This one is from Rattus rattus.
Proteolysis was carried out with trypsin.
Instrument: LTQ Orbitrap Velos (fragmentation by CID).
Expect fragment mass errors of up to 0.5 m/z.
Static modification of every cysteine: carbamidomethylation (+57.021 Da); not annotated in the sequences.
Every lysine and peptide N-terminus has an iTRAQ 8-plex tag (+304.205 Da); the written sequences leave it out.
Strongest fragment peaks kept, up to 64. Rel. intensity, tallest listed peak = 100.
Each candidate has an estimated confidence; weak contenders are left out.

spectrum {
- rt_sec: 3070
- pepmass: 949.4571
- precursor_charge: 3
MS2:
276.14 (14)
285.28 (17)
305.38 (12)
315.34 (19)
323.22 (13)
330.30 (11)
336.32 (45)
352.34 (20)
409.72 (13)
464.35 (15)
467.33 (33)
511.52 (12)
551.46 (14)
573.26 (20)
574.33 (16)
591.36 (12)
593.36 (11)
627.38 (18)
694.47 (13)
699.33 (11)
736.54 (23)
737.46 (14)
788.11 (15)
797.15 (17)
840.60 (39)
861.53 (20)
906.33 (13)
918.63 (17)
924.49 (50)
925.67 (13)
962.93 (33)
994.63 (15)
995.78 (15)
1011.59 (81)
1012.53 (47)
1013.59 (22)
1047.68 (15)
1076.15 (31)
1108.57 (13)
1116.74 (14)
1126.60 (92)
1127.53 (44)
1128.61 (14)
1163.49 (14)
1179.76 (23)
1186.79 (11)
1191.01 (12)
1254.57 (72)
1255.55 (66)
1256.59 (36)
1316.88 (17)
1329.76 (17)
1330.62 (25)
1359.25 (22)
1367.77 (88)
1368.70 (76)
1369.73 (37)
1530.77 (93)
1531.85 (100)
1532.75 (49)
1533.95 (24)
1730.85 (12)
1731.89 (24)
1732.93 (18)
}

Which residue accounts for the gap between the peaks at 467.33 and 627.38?
The spacing of 160.05 matches cysteine (C) with carbamidomethylation, whose residue mass is 160.03.

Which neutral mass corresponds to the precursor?
In daltons, 2845.349, from (m/z − 1.00728) × 3.

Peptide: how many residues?
Residue count: 21.

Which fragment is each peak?
352.34 [y3+], 467.33 [y4+], 627.38 [y5+], 924.49 [y8+], 1011.59 [y9+], 1126.60 [y10+], 1254.57 [y11+], 1367.77 [y12+], 1530.77 [y13+], 1730.85 [y15+], 285.28 [b2++], 840.60 [b4+], 1116.74 [b6+], 1316.88 [b8+], 797.15 [b10++], 918.63 [b12++], 1191.01 [b17++], 1329.76 [b19++], 1108.57 [y10-H2O+], 551.46 [b2-H2O+], 1186.79 [b7-NH3+], 788.11 [b10-H2O++], 925.67 [y8+ isotope], 1012.53 [y9+ isotope], 1127.53 [y10+ isotope], 1255.55 [y11+ isotope], 1368.70 [y12+ isotope], 1531.85 [y13+ isotope]

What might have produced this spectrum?
TYRDYLSLYLQDSPEACDYGL 99%

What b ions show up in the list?
b2, b4, b6, b8, b10, b12, b17 and b19.

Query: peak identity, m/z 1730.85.
The peak at m/z 1730.85 belongs to y15+, i.e. the last 15 residues (SLYLQDSPEACDYGL), charge 1+.

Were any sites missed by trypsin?
The enzyme failed to cut after R3, giving a count of 1.